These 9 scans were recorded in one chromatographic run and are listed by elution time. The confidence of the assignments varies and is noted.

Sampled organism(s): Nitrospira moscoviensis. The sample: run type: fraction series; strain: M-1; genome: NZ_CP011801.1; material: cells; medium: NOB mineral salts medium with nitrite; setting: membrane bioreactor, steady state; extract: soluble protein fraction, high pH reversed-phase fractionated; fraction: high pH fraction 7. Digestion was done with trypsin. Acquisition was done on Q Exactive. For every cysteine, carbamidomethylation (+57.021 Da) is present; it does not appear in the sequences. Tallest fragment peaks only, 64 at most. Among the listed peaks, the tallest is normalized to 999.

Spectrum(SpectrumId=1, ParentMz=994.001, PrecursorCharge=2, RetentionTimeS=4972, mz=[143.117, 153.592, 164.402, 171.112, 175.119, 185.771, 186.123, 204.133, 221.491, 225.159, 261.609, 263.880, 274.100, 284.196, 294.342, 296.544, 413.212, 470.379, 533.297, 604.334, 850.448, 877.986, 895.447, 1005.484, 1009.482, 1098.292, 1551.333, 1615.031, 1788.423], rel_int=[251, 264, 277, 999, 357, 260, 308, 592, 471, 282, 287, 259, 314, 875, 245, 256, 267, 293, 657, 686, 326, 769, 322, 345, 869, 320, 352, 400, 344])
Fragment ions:
m/z 143.117: a2
m/z 171.112: b2
m/z 186.123: y2-H2O
m/z 204.133: y2
m/z 284.196: b3
m/z 533.297: y5
m/z 604.334: y6
m/z 895.447: y8
m/z 1009.482: y9
Shortlist: {"VALFSSCLVNYQATDIGK with an M+1 precursor": "90%"}

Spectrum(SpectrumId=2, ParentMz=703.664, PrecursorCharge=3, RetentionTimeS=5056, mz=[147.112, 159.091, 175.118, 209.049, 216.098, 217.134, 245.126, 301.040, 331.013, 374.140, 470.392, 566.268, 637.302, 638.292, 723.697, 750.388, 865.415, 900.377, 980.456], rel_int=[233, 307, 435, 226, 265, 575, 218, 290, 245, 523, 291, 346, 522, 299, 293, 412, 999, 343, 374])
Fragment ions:
m/z 159.091: Imm-W
m/z 175.118: y1
m/z 217.134: internal PF-CO
m/z 245.126: internal PF
m/z 566.268: y4
m/z 637.302: y5
m/z 750.388: y6
m/z 865.415: y7
m/z 900.377: b7
Shortlist: {"YPWGHMQPFVDIANYNR with an M+1 precursor": "90%"}

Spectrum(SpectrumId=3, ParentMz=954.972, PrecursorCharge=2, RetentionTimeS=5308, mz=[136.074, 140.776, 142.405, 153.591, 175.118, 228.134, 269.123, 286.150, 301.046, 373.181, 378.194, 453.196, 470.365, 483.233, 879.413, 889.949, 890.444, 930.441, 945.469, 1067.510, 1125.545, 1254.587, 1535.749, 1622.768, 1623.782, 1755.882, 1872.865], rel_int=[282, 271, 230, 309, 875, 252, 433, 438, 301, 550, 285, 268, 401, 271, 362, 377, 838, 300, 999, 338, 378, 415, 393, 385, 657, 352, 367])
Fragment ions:
m/z 175.118: y1
m/z 269.123: b2-NH3
m/z 286.150: b2
m/z 373.181: b3
m/z 879.413: y7
m/z 889.949: y15^2
m/z 890.444: y15^2 13C
m/z 945.469: precursor-H2O^2
m/z 1125.545: y9
m/z 1254.587: y10
m/z 1535.749: y13
m/z 1622.768: y14
m/z 1623.782: y14 13C
Shortlist: {"ERSPIAEFVFGEQWGR with an M+1 precursor": "90%"}

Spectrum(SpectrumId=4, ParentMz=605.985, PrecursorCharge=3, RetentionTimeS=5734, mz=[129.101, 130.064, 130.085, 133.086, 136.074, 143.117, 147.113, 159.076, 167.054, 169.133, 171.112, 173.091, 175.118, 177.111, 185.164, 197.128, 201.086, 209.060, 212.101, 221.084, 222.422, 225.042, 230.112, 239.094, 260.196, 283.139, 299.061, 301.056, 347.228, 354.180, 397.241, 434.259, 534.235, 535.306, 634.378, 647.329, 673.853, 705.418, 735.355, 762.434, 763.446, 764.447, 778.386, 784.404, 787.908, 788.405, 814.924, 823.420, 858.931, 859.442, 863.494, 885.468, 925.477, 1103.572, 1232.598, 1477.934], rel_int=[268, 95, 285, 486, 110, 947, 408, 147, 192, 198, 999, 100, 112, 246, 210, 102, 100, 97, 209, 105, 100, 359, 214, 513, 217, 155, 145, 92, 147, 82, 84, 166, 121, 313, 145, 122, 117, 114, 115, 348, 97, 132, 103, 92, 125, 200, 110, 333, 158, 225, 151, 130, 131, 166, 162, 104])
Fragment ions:
m/z 129.101: y1-H2O
m/z 130.085: y1-NH3
m/z 143.117: a2
m/z 147.113: y1
m/z 159.076: internal GT
m/z 171.112: b2
m/z 173.091: internal TA
m/z 212.101: internal AGT-H2O
m/z 230.112: internal AGT
m/z 260.196: y2
m/z 347.228: y3
m/z 434.259: y4
m/z 535.306: y5
m/z 634.378: y6
m/z 705.418: y7
m/z 735.355: b8
m/z 762.434: y8
m/z 787.908: y16^2
m/z 788.405: y16^2 13C
m/z 823.420: y17^2
m/z 858.931: y18^2
m/z 863.494: y9
m/z 1232.598: y12
Shortlist: {"VAAGTALEAFTGAVTSSLK with a sodium ion in place of a proton (+21.982 Da); the site is not settled": "90%"}

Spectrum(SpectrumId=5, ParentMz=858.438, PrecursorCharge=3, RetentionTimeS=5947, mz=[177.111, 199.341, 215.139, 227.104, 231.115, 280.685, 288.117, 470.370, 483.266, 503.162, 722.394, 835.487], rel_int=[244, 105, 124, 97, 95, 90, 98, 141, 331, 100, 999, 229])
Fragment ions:
m/z 215.139: internal IT
m/z 227.104: internal PE
m/z 288.117: b3
m/z 483.266: y4
m/z 722.394: y7
m/z 835.487: y8
Shortlist: {"TADPEITEFISVGGTM[Oxidation]ALPAAPPNR with an M+2 precursor": "60%"}

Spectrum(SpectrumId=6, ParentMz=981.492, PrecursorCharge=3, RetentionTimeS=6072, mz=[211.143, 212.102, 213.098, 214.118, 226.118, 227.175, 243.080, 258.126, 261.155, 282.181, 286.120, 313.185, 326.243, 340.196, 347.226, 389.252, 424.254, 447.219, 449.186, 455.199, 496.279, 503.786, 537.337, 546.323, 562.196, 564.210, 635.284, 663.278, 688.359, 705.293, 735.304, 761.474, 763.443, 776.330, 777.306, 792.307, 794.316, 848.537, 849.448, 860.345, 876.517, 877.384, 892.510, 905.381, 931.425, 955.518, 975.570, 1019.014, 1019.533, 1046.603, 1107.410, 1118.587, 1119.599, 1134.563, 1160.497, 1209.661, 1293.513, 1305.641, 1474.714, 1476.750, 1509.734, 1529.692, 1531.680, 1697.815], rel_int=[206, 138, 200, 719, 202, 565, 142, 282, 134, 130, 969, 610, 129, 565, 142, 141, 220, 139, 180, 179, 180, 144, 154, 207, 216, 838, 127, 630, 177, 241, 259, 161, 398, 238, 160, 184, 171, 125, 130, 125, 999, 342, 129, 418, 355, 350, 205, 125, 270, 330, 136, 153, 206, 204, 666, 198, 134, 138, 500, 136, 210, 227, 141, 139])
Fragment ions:
m/z 227.175: b2
m/z 326.243: b3
m/z 347.226: y3
m/z 761.474: y7
m/z 975.570: y9
m/z 1046.603: y10
m/z 1209.661: y11
Shortlist: {"LIVWGGGHN[Deamidated]GYYGNELYAVDLSTLTVK with an M+2 precursor": "65%", "LIVWGGGHNGYYGN[Deamidated]ELYAVDLSTLTVK with an M+2 precursor": "20%"}

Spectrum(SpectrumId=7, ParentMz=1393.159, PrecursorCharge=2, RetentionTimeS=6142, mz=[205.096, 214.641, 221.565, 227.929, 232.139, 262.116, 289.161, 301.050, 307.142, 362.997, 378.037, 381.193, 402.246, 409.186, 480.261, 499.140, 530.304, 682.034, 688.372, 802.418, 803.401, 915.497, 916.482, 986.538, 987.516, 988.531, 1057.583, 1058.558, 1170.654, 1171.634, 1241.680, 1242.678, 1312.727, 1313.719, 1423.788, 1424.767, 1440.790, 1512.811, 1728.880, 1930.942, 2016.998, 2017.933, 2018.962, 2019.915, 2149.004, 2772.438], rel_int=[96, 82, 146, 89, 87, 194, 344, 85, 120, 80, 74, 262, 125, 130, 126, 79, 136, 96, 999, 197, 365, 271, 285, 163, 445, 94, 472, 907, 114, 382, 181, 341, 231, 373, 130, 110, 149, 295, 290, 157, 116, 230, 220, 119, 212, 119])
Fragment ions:
m/z 205.096: b2
m/z 232.139: y2
m/z 262.116: b3
m/z 289.161: y3
m/z 381.193: a4
m/z 402.246: y4
m/z 409.186: b4
m/z 530.304: y5
m/z 688.372: y7
m/z 803.401: y8
m/z 916.482: y9
m/z 987.516: y10
m/z 1058.558: y11
m/z 1171.634: y12
m/z 1242.678: y13
m/z 1313.719: y14
m/z 1512.811: y16
m/z 1728.880: y18
m/z 1930.942: y20
m/z 2149.004: y22
Shortlist: {"GFGFVEMSSDSEAQAAIAALN[Deamidated]GTQLGGR": "98%"}

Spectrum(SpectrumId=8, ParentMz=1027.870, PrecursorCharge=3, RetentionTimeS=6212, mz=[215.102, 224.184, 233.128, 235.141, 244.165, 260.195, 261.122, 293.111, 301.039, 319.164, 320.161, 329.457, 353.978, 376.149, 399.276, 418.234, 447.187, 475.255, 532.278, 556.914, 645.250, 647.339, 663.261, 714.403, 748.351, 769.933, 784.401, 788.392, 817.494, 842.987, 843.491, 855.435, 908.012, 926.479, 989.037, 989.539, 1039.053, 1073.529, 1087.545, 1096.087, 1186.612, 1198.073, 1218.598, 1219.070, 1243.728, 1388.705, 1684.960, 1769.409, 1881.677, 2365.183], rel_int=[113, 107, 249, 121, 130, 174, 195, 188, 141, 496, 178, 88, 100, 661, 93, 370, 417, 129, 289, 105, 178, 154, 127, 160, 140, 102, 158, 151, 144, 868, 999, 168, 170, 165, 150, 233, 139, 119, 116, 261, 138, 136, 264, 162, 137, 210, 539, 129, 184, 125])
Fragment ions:
m/z 260.195: y2
m/z 376.149: internal PYD
m/z 447.187: internal PYDA
m/z 645.250: b6-H2O
m/z 663.261: b6
m/z 842.987: y16^2
m/z 843.491: y16^2 13C
m/z 989.037: y18^2
m/z 989.539: y18^2 13C
m/z 1096.087: y20^2
m/z 1684.960: y16
Shortlist: {"ESPYDALLDVYEPGSTVASLRPLFAQLK with an M+2 precursor": "60%"}

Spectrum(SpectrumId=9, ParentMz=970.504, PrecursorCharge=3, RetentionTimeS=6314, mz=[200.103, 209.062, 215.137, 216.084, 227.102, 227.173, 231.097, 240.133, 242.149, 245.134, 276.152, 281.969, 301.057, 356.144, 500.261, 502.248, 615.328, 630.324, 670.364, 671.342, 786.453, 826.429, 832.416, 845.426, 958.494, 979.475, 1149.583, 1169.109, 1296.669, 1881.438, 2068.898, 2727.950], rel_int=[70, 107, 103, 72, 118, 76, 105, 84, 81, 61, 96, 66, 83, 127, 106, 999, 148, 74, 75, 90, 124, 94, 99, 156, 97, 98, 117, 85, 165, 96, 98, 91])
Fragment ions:
m/z 227.173: b2
m/z 826.429: b9
m/z 832.416: y8
m/z 979.475: y9
m/z 1149.583: y11
m/z 1296.669: y12
Shortlist: {"LLAEGAEAALLSGSGATVFGLFADEATAVR with an M+2 precursor": "60%"}